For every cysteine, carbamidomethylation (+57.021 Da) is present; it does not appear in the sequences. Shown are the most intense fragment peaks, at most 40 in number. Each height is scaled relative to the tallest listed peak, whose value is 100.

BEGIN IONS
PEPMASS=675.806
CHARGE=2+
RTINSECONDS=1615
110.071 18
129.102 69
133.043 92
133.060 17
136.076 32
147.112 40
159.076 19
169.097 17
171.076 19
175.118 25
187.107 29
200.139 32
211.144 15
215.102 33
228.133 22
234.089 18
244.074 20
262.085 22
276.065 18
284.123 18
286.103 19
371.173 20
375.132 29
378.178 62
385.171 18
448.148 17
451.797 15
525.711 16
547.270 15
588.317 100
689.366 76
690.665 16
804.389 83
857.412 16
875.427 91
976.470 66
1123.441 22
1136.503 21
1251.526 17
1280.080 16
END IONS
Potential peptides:
1. VDCTADTPLCAK: 99%
Chemical formula: C54H91N15O21S2 | Matched intensity: 77% | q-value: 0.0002 | From protein: Thioredoxin domain-containing protein 5-like (LOC116300722, A0A6P8IFN5) | Location: 80-91 | Neutral mass: 1349.597 Da
Fragment ions: 129.102 (y(1)-H2O), 133.043 (imm(C(cam))), 147.112 (y(1)), 187.107 (a(2)), 200.139 (y(2)-H2O), 211.144 (PL internal), 215.102 (b(2)), 234.089 (CT-CO internal), 244.074 (CT-H2O internal), 262.085 (CT internal), 276.065 (DC internal), 371.173 (PLC internal), 375.132 (b(3)), 378.178 (y(3)), 385.171 (ADTP internal), 448.148 (DCTA internal), 588.317 (y(5)), 689.366 (y(6)), 804.389 (y(7)), 857.412 (y(8)-H2O), 875.427 (y(8)), 976.470 (y(9)), 1136.503 (y(10)), 1251.526 (y(11))

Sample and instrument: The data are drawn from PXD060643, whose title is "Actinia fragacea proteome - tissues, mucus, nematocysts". Sampled organism(s): Actinia fragacea. Experimental condition: material: nematocysts; extract: SDT buffer protein extract, trypsin digest. The proteins had been digested by trypsin. Instrument: Q Exactive HF.